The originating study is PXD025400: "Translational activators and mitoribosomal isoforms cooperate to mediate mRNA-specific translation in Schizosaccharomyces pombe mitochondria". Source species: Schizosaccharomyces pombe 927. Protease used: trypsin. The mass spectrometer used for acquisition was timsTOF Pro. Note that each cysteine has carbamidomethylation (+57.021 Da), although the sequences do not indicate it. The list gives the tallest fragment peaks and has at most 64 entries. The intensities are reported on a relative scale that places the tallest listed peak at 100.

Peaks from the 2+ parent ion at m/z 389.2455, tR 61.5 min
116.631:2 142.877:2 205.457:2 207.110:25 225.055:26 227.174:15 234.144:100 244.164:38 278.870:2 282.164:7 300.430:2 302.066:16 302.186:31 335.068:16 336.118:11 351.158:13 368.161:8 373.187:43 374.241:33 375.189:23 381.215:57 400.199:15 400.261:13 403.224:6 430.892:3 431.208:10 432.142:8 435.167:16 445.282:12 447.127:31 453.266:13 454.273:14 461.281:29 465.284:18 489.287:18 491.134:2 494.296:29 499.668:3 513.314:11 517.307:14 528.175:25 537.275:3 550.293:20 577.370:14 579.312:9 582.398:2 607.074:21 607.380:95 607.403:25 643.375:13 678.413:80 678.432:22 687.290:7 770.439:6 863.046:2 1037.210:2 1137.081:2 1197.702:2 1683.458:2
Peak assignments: 234.144 = y(2); 607.380 = y(5); 678.413 = y(6); 381.215 = y(3); 374.241 = internal LLF; 494.296 = y(4); 445.282 = internal ALLF
Proposed peptide: VALLFSK (near certain)
PTMs: none
Molecular formula: C38H64N8O9
Calculated monoisotopic mass: 776.4796 Da
Precursor error: -4.1 ppm
Share of listed intensity explained: 37%
Measured neutral mass: 776.476 Da
Order not fixed by the main ion series: S6-K7